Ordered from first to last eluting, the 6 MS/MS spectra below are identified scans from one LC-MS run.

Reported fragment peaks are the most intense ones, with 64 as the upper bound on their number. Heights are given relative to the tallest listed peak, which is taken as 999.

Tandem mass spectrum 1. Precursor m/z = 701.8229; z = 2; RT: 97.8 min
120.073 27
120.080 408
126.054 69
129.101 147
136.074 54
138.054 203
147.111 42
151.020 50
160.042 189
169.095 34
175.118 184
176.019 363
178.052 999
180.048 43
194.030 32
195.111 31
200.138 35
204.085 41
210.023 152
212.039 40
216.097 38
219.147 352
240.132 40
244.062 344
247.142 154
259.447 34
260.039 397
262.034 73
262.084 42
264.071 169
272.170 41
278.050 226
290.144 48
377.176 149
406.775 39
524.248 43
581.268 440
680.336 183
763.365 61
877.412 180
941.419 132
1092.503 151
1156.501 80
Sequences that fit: {"VFSQNM[Oxidation]VGFSDR": "99%"}
PTMs: oxidation on M6 | Precursor error: -2.5 ppm | Source protein: Myosin-binding protein C, cardiac-type (MYBPC3, Q14896) | Taxon: Homo sapiens
Interpreted peaks: 175.118 is y1 +R, 290.144 is y2 +D, 377.176 is y3 +S, 524.248 is y4 +F, 581.268 is y5 +G, 680.336 is y6 +V, 941.419 is y8 +NM[Oxidation], 1156.501 is y10 +SQ, 247.142 is b2 +VF, 877.412 is y8-64, 1092.503 is y10-64, 219.147 is a2, 120.080 is immonium F

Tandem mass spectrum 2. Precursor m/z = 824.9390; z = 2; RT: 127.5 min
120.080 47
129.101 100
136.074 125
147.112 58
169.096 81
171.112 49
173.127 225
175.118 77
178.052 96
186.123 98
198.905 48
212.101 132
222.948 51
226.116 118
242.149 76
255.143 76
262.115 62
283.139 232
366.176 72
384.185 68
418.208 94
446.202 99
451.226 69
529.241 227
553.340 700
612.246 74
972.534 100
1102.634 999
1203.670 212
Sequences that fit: {"GGPAYTPAGPQVPPLAR": "90%"}
PTMs: none | Precursor error: -6.0 ppm | Source protein: LIM domain-binding protein 3 (LDB3, O75112) | Taxon: Homo sapiens
Interpreted peaks: 175.118 is y1 +R, 553.340 is y5, 1102.634 is y11, 1203.670 is y12 +T, 212.101 is b3 +GGP, 283.139 is b4 +A, 446.202 is b5 +Y, 529.241 is b6-18, 255.143 is a4, 418.208 is a5, 169.096 is internal-PA, 226.116 is internal-PQ, 451.226 is internal-PAGPQ, 136.074 is immonium Y

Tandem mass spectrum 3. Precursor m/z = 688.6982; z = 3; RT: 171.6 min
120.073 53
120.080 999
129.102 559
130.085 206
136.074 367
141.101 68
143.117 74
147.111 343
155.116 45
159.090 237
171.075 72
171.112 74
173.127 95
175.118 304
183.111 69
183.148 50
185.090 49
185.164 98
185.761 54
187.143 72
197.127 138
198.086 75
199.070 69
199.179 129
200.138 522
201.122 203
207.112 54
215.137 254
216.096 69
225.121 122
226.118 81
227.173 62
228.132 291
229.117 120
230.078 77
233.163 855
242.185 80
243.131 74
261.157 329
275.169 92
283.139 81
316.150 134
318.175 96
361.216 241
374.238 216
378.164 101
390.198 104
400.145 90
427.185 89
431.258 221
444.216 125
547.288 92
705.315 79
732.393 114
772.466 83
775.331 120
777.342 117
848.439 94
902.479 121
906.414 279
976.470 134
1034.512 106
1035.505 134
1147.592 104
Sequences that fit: {"LFEISDIVIKDSNTDVGAK": "90%"}
PTMs: none | Precursor error: -2.8 ppm | Source protein: Phenylalanine--tRNA ligase beta subunit (FARSB, Q9NSD9) | Taxon: Homo sapiens
Interpreted peaks: 147.111 is y1 +K, 275.169 is y3 +GA, 374.238 is y4 +V, 906.414 is y9, 1034.512 is y10 +K, 1147.592 is y11 +I, 902.479 is y17^2, 261.157 is b2 +LF, 390.198 is b3 +E, 129.102 is y1-18, 130.085 is y1-17, 200.138 is y2-18, 201.122 is y2-17, 233.163 is a2, 228.132 is internal-VGA, 316.150 is internal-ISD, 120.080 is immonium F

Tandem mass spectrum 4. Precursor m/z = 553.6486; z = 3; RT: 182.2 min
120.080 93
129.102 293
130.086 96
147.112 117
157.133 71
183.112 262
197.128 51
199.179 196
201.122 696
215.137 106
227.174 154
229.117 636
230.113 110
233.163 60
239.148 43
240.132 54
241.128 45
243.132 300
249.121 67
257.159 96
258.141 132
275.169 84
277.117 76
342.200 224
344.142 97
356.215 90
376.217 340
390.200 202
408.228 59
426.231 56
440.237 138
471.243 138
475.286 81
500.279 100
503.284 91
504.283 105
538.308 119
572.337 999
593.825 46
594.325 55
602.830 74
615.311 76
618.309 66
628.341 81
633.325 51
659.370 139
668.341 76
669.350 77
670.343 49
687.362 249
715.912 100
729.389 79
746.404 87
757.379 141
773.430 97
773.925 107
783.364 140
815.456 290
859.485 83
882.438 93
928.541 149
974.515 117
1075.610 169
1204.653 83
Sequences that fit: {"DLINKM[Oxidation]LTINPSKR": "85%"}
PTMs: oxidation on M6 | Precursor error: +3.3 ppm
Interpreted peaks: 928.541 is y8, 1075.610 is y9 +M[Oxidation], 538.308 is y9^2, 659.370 is y11^2 +NK, 715.912 is y12^2 +I, 229.117 is b2 +DL, 342.200 is b3 +I, 593.825 is y10-17^2, 670.343 is b12-17^2, 201.122 is a2, 594.325 is y10-17^2 13C

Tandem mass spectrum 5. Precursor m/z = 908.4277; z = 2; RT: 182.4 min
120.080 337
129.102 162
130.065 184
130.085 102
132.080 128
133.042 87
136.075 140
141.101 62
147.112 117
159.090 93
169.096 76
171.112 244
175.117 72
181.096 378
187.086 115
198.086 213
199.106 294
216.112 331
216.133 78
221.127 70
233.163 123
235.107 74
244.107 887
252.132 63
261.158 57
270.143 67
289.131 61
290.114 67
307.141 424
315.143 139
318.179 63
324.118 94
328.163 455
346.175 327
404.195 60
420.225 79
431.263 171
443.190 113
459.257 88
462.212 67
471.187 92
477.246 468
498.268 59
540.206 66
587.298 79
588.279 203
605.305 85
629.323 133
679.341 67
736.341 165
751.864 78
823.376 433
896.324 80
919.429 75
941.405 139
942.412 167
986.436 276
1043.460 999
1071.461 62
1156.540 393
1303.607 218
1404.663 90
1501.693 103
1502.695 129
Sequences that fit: {"GWAPTFLGYSMQGLC[Carbamidomethyl]K": "99%"}
PTMs: carbamidomethylation on C15 | Precursor error: -4.2 ppm | Source protein: Solute carrier family 25 member 3 (SLC25A3, Q00325) | Taxon: Homo sapiens
Interpreted peaks: 147.112 is y1 +K, 307.141 is y2 +C[Carbamidomethyl], 420.225 is y3 +L, 477.246 is y4 +G, 605.305 is y5 +Q, 736.341 is y6 +M, 823.376 is y7 +S, 986.436 is y8 +Y, 1043.460 is y9 +G, 1156.540 is y10 +L, 1303.607 is y11 +F, 1404.663 is y12 +T, 244.107 is b2 +GW, 315.143 is b3 +A, 129.102 is y1-18, 130.085 is y1-17, 289.131 is y2-18, 290.114 is y2-17, 588.279 is y5-17, 216.112 is a2, 141.101 is internal-AP-28, 169.096 is internal-AP, 171.112 is internal-LG, 181.096 is internal-PT-18, 199.106 is internal-PT, 233.163 is internal-FL-28, 252.132 is internal-APT-18, 261.158 is internal-FL, 270.143 is internal-APT, 318.179 is internal-FLG, 328.163 is internal-PTF-18, 346.175 is internal-PTF, 459.257 is internal-PTFL, 679.341 is internal-PTFLGY, 120.080 is immonium F, 133.042 is immonium C(cam), 136.075 is immonium Y, 159.090 is immonium W

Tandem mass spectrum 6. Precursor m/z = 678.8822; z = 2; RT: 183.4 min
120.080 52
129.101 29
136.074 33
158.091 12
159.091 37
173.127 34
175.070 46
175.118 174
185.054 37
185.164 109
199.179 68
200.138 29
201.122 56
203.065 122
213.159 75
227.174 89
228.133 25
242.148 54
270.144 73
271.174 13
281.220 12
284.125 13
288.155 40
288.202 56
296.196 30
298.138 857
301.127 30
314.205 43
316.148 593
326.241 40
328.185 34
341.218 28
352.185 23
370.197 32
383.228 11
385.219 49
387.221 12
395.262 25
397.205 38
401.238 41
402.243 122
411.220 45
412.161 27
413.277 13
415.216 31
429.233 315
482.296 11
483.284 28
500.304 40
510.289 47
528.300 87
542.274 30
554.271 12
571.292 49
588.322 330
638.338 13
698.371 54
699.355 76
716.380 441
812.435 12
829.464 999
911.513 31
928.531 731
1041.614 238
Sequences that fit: {"DSLLVIQWNIR": "99%"}
PTMs: none | Precursor error: -4.6 ppm | Source protein: Myosin-7 (MYH7, P12883) | Taxon: Homo sapiens
Interpreted peaks: 175.118 is y1 +R, 288.202 is y2 +I, 402.243 is y3 +N, 588.322 is y4 +W, 716.380 is y5 +Q, 829.464 is y6 +I, 928.531 is y7 +V, 1041.614 is y8 +L, 203.065 is b2 +DS, 316.148 is b3 +L, 429.233 is b4 +L, 528.300 is b5 +V, 158.091 is y1-17, 271.174 is y2-17, 385.219 is y3-17, 571.292 is y4-17, 699.355 is y5-17, 812.435 is y6-17, 911.513 is y7-17, 185.054 is b2-18, 298.138 is b3-18, 411.220 is b4-18, 510.289 is b5-18, 175.070 is a2, 288.155 is a3, 401.238 is a4, 500.304 is a5, 173.127 is internal-SL-28, 185.164 is internal-LV-28, 199.179 is internal-LL-28, 200.138 is internal-NI-28, 201.122 is internal-SL, 213.159 is internal-LV, 227.174 is internal-LL, 228.133 is internal-NI, 242.148 is internal-IQ, 296.196 is internal-SLL-18, 301.127 is internal-WN, 314.205 is internal-SLL, 326.241 is internal-LLV, 341.218 is internal-VIQ, 413.277 is internal-SLLV, 159.091 is immonium W

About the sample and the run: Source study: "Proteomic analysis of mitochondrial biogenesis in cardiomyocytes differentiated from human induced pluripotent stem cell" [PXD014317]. Species listed for the study: Homo sapiens and Mus musculus. The sample: material: iPSC-derived cardiomyocytes; time: day 40 of differentiation; extract: mitochondria-enriched protein extract. The enzyme used for digestion was trypsin. Instrument | Q Exactive.